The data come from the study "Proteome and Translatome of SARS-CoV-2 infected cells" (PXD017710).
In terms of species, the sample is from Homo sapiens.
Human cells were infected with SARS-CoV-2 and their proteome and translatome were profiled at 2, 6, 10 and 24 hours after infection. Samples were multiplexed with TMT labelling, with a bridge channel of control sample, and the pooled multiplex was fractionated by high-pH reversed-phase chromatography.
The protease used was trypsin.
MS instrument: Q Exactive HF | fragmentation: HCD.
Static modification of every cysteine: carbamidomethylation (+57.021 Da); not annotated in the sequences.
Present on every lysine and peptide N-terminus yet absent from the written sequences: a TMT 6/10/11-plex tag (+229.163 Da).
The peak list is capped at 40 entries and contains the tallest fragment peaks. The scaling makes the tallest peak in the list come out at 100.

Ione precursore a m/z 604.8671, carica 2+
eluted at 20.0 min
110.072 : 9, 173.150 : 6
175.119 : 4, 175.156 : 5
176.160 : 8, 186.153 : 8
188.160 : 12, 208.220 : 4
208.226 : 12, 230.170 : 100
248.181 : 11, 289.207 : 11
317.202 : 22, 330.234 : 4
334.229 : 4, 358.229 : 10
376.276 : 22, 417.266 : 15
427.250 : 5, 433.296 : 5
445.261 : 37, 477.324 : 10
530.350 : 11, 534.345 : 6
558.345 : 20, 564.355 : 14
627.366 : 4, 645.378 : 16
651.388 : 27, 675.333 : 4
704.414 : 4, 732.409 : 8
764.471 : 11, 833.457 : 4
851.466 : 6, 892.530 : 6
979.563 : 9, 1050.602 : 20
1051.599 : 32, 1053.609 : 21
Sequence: SQLSSTK 0.99
Modifications: only the fixed ones; Elemental formula: C46[13C]8H95N11[15N]2O17; Theoretical neutral mass: 1207.7178 Da; Intensity explained: 64%; Cleavages seen: 6 of 6
Fragment matches: 230.17 -> whole tag, 289.21 -> a1, 317.20 -> b1, 376.28 -> y1, 417.27 -> a2, 427.25 -> b2-H2O, 445.26 -> b2, 477.32 -> y2, 530.35 -> a3, 558.35 -> b3, 564.36 -> y3, 627.37 -> b4-H2O, 645.38 -> b4, 651.39 -> y4, 704.41 -> a5, 732.41 -> b5, 764.47 -> y5, 833.46 -> b6, 892.53 -> y6